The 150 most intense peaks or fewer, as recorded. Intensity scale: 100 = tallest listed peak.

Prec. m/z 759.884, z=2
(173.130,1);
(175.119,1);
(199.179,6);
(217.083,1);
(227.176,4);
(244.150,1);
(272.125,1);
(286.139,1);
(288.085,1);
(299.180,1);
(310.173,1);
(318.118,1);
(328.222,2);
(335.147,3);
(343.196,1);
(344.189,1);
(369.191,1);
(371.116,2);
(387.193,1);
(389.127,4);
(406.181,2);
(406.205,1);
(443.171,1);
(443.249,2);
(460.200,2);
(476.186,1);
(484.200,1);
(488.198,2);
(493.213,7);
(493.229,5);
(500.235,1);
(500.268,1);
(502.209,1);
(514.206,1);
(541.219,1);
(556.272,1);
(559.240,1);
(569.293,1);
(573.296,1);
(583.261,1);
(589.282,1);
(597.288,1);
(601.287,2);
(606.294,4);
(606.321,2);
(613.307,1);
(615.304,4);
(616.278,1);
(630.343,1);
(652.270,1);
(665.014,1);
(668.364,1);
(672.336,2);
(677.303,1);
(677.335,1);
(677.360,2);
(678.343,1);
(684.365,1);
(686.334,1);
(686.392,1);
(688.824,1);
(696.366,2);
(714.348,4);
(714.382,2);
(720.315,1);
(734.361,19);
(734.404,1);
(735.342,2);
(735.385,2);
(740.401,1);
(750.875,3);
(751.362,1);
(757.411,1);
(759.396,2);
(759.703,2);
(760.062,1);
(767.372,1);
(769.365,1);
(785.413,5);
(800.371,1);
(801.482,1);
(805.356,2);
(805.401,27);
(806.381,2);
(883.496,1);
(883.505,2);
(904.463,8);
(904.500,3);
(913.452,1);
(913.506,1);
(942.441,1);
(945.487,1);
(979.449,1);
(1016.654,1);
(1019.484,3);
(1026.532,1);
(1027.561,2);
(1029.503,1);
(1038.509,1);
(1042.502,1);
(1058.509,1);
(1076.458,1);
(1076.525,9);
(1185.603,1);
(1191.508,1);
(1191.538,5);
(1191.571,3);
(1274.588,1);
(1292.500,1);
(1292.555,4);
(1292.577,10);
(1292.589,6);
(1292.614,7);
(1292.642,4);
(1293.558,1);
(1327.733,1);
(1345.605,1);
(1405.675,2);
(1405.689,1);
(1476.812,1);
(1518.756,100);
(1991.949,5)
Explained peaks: 175.119 y1, 199.179 a2, 217.083 internal-TD, 227.176 b2, 272.125 internal-GDV, 286.139 internal-DVA, 288.085 internal-DGD, 318.118 y2-NH3, 328.222 b3, 335.147 y2, 343.196 internal-AISA, 387.193 internal-ITDG, 389.127 internal-TDGD, 406.181 y3, 443.249 b4, 476.186 y4-NH3, 493.213 y4, 500.268 b5, 589.282 y5-NH3, 597.288 b6-H2O, 606.294 y5, 615.304 b6, 677.335 y6, 696.366 b7-H2O, 714.382 b7, 734.361 y7, 750.875 precursor-H2O^2+, 751.362 precursor-NH3^2+, 757.411 a8, 767.372 b8-H2O, 785.413 b8, 805.401 y8, 904.463 y9, 913.452 b10, 1019.484 y10, 1026.532 b11, 1058.509 y11-H2O, 1076.525 y11, 1191.538 y12, 1274.588 y13-H2O, 1292.589 y13, 1405.675 y14, 1518.756 precursor
Proposed sequence: LITDGDVAGAISAC[+57.0215]R
Reliability: near certain
Other candidates: none in contention
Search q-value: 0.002

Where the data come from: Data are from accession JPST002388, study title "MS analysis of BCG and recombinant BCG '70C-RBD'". Experimental condition: organism: Mycobacterium bovis BCG; medium: Sauton medium; extract: SDS-PAGE gel band, in-gel trypsin digest. The proteins underwent trypsin digestion. Instrument = TripleTOF 5600.